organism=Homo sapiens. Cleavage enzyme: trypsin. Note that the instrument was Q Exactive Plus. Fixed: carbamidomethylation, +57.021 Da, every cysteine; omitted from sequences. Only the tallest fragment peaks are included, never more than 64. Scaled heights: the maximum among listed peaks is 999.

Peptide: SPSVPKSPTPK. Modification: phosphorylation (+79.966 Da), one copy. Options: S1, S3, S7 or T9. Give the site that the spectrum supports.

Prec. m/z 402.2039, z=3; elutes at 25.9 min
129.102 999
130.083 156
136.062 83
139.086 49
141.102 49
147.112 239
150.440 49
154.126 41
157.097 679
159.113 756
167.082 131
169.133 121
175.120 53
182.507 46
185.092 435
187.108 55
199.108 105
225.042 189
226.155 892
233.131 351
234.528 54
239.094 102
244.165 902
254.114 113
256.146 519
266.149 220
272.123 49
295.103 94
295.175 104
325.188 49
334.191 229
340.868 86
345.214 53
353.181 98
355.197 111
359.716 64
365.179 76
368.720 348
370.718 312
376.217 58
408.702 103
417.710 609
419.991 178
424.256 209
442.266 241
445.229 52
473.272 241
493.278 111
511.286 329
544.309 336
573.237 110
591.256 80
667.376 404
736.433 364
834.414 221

It sits on S7: SPSVPKS(ph)PTPK. The signal assigned to y3+ at 345.214 and y4+ at 442.266 is compatible with S7 and not with T9. The modification must be on S7, not on S3, to fit b3+ at 272.123, y7++ at 417.710 and y7+ at 834.414. ion(s): b2+ at 185.092, y7++ at 417.710 and y7+ at 834.414 | fits: S7 | does not fit: S1.

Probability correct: 99%
Peaks accounted for:
y1+: 147.112
y2+: 244.165
y3+: 345.214
y4+: 442.266
y7+: 834.414
y7++: 417.710
b2+: 185.092
b3+: 272.123
y1-H2O+: 129.102
y2-H2O+: 226.155
y4-H2O+: 424.256
y5-H3PO4+: 511.286
y5-H2O+: 591.256
y5-H3PO4++: 256.146
y7-H3PO4+: 736.433
y7-H3PO4++: 368.720
y7-H2O++: 408.702
b2-H2O+: 167.082
b3-H2O+: 254.114
b4-H2O+: 353.181
a2+: 157.097
int(SV-CO): 159.113
int(SV): 187.108
int(PT): 199.108